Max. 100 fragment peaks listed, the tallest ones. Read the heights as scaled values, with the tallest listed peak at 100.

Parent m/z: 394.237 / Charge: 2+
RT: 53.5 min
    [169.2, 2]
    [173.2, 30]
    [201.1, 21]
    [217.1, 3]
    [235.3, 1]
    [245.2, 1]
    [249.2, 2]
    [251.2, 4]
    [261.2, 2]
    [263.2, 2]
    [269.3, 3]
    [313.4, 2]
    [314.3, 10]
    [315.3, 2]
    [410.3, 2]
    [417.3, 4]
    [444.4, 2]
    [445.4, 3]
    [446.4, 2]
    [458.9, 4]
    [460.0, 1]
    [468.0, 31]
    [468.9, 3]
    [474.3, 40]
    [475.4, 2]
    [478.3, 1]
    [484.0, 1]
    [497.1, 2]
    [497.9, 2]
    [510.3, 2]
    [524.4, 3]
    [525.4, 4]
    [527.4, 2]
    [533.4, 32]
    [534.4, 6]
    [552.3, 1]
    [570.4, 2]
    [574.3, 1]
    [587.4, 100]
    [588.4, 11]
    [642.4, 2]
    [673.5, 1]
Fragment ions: 587.4 (y6), 474.3 (y5), 173.2 (a2), 201.1 (b2), 588.4 (y6 13C), 314.3 (b3), 417.3 (y4), 475.4 (y5 13C), 261.2 (y2), 570.4 (y6-NH3)
Match: SLLGGVNK
Confidence: very high, 98%
Mods: none
Molecular formula: C34H62N10O11
Calculated mass: 786.4600 Da
Protein match: Alpha/beta hydrolase (B9G79_17315, A0A1Z3NDP6)
Stretches of unproven order: S1-L2, G5-V6, N7-K8

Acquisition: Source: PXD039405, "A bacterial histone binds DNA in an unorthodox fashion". Experimental condition: organism: Bdellovibrio bacteriovorus; material: cells; extract: sucrose gradient top fraction (soluble cytosolic proteins); method: LTQ Orbitrap Velos, CID, 120 min stepped gradient. Protease for the digest: trypsin. How were the ions fragmented? By CID. Expect fragment mass errors of up to 0.5 m/z.